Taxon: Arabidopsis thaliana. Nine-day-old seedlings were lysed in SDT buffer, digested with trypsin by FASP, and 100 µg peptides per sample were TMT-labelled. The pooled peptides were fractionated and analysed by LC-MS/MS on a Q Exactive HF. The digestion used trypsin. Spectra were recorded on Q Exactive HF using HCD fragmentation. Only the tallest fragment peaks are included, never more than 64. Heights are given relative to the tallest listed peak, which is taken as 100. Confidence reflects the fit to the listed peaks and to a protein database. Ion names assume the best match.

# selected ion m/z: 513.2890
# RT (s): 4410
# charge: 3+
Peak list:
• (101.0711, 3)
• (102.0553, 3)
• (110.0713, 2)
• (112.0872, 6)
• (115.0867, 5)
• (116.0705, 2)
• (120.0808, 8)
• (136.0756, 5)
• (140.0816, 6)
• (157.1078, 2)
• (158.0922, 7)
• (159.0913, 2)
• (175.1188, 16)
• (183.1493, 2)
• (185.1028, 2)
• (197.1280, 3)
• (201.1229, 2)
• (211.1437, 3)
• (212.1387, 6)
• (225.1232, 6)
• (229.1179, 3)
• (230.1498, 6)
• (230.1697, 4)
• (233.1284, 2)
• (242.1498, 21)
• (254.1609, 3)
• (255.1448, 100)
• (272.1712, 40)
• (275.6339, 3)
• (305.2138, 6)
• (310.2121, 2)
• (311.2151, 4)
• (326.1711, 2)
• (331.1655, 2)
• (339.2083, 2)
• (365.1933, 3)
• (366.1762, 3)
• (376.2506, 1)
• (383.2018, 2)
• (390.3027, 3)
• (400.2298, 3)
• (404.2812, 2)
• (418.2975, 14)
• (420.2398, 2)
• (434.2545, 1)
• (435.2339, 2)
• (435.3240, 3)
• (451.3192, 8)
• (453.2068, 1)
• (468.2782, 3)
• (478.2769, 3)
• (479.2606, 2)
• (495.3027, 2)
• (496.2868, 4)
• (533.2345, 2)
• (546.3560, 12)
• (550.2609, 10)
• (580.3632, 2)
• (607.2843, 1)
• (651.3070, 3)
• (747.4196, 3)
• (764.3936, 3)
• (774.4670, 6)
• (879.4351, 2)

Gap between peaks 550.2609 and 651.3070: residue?
The spacing of 101.0461 matches threonine (T), whose residue mass is 101.0477.

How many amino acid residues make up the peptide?
Its length is 10 residues.

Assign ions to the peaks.
y_3 +YRD at 453.2068; y_4 +P at 550.2609; y_4++ at 275.6339; y_5 +T at 651.3070; y_6 +L at 764.3936; b_1 +[+304.2071]-L at 418.2975; b_2 +Q at 546.3560; b_4 +ID at 774.4670; y_4-NH3 at 533.2345; a_1 at 390.3027; imm. Q at 101.0711; imm. R-NH3 at 112.0872; imm. Y at 136.0756; cleaved tag at 305.2138

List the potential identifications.
[+304.2071]-LQIDLTPYRD (high)

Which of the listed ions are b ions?
b1, b2 and b4.

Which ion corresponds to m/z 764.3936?
The annotation at m/z 764.3936 is y_6, which stands for the last 6 residues (LTPYRD), charge 1+.